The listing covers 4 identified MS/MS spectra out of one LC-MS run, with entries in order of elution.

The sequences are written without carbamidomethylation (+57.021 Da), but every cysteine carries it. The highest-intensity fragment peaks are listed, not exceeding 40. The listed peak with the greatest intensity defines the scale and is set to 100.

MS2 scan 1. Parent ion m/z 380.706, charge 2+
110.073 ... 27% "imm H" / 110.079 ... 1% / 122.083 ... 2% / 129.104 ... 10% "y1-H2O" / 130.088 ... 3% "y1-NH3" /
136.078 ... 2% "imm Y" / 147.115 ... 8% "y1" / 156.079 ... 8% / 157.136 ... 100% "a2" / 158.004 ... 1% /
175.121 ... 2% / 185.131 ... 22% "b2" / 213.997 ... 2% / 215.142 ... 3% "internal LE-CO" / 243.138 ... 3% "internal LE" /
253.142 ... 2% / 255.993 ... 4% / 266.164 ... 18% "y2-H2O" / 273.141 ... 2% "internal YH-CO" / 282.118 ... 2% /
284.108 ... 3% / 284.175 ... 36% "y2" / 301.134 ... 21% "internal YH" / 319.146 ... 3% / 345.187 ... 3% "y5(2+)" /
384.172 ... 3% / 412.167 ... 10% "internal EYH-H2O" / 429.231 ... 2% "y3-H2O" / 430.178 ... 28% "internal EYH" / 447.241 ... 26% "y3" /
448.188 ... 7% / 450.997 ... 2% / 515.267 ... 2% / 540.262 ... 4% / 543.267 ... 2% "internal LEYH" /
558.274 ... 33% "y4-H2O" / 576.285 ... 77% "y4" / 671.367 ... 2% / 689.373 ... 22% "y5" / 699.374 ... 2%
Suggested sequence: ALEYHK
Estimated confidence: secure
Close rivals: none close
Elemental formula: C35H53N9O10 | Intensity explained: 90%

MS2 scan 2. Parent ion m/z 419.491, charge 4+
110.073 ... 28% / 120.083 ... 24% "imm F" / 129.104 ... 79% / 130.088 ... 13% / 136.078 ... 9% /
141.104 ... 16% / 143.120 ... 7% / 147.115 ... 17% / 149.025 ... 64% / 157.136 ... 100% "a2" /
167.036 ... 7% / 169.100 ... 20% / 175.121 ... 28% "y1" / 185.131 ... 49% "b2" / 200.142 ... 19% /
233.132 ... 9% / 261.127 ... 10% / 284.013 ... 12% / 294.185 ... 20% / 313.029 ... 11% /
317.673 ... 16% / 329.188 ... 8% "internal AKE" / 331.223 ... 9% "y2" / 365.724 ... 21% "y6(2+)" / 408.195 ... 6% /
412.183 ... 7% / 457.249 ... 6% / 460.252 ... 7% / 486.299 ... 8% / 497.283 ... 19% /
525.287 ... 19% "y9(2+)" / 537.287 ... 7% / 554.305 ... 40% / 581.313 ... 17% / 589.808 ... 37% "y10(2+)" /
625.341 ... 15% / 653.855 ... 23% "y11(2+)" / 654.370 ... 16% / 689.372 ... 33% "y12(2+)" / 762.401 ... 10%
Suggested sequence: LAIAKEFGDKAAERR
Estimated confidence: secure
Close rivals: none close
Elemental formula: C73H123N23O22 | Intensity explained: 41%

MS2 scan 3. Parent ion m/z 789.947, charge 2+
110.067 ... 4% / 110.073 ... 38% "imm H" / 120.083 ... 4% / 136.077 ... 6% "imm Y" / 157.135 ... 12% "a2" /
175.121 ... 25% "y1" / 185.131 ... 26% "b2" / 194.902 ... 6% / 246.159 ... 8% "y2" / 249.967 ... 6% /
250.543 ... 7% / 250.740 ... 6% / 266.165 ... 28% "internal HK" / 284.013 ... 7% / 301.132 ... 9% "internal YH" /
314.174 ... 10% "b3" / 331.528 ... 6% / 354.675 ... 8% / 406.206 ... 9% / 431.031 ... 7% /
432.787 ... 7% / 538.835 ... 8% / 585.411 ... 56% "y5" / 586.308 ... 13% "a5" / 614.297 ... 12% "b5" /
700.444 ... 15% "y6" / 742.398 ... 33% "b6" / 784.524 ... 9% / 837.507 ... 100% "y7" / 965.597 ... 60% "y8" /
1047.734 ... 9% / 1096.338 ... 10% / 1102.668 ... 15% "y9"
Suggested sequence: ALEYHKHDLLLAR
Estimated confidence: secure
Close rivals: none close
Elemental formula: C72H115N21O19 | Intensity explained: 80%

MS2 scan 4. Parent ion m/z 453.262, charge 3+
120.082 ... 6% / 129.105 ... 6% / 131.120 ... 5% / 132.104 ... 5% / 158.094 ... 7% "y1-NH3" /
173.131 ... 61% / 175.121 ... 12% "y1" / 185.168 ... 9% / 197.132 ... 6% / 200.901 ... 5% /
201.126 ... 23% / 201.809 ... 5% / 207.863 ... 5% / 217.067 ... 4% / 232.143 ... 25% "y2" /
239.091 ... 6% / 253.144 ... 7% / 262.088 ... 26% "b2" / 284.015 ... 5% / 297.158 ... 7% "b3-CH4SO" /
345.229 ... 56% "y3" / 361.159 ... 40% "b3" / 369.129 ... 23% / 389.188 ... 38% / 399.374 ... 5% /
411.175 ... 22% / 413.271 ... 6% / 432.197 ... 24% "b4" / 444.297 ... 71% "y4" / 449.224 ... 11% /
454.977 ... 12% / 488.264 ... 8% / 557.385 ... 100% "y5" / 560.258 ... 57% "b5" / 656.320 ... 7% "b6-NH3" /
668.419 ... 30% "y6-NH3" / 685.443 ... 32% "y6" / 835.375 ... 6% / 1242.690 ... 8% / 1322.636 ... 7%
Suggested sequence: M[Oxidation]NVAQLQLVLGR
Estimated confidence: secure
Close rivals: none close
Elemental formula: C58H104N18O17S | Intensity explained: 62%

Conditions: The sample under study is from Homo sapiens. Protein digestion was performed with trypsin. Which fragmentation method? HCD.